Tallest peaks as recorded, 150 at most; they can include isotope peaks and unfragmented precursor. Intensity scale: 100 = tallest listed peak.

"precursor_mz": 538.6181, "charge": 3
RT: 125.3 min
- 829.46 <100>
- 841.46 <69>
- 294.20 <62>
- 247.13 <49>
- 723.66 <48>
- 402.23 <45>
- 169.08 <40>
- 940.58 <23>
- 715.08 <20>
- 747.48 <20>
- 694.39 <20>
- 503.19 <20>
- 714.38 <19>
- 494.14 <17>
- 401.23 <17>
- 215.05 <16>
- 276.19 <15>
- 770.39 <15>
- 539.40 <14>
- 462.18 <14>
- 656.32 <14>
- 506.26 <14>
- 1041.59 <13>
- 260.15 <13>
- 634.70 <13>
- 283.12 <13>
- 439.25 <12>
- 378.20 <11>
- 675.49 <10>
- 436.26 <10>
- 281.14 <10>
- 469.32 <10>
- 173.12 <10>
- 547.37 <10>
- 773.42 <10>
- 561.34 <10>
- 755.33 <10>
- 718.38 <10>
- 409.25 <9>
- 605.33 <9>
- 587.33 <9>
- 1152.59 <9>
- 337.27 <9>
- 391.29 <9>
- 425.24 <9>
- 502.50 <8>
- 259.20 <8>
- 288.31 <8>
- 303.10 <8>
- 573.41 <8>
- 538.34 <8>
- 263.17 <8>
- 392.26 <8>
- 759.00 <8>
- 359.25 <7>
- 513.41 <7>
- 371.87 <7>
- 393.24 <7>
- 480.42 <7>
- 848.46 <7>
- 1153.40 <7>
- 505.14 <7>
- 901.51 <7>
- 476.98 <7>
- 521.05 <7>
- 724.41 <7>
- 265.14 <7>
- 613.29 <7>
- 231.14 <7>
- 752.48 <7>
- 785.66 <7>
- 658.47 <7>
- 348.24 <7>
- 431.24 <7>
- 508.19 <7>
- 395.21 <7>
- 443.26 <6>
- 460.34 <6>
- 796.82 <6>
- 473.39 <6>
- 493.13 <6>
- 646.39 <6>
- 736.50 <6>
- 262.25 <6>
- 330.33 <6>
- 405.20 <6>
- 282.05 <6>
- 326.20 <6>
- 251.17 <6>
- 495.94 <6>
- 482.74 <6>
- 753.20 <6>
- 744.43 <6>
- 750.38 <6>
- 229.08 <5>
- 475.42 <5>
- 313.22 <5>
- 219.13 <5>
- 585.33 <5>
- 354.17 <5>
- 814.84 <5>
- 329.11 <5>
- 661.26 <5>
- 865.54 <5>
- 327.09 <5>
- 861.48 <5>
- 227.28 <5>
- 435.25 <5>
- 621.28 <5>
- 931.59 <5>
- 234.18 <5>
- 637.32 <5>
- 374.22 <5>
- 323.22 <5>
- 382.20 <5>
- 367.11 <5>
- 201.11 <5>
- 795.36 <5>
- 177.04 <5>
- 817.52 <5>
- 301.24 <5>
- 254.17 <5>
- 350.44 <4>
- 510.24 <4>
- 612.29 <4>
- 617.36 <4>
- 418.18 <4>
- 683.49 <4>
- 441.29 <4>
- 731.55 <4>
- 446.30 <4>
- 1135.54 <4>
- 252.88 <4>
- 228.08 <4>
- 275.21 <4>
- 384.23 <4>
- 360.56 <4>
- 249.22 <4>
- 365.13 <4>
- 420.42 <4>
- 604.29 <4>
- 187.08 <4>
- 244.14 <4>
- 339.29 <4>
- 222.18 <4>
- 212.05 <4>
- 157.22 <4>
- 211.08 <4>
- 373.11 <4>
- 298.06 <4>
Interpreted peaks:
  294.20 y2 +FK
  409.25 y3 +D
  637.32 y5 +VE
  694.39 y6 +G
  841.46 y7 +F
  940.58 y8 +V
  1041.59 y9 +T
  723.66 y13++
  169.08 b2 +PA
  337.27 b4 +PA
  436.26 b5 +V
  573.41 b6 +H
  773.42 b8 +TV
  276.19 y2-H2O
  391.29 y3-H2O
  714.38 y13-H2O++
Leading candidate: PAPAVHTVFGVEDFK (0.99)
Elemental formula: C76H112N18O21; Calculated monoisotopic mass: 1612.8249 Da; Intensity explained: 25%; Bond coverage: 10 of 14; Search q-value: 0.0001; Order not shown by the fragments: P1-A2, P3-A4, V11-E12, F14-K15

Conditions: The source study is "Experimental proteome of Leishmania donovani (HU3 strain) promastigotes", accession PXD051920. Sample source (organism): Leishmania donovani. Sample conditions: strain: HU3; material: promastigote cells; time: mid-logarithmic growth phase; medium: RPMI with 10% fetal bovine serum and hemin. Peptides were generated by digestion with trypsin. For these measurements the instrument was LTQ Orbitrap Velos. Fragment m/z values are accurate only to about 0.5.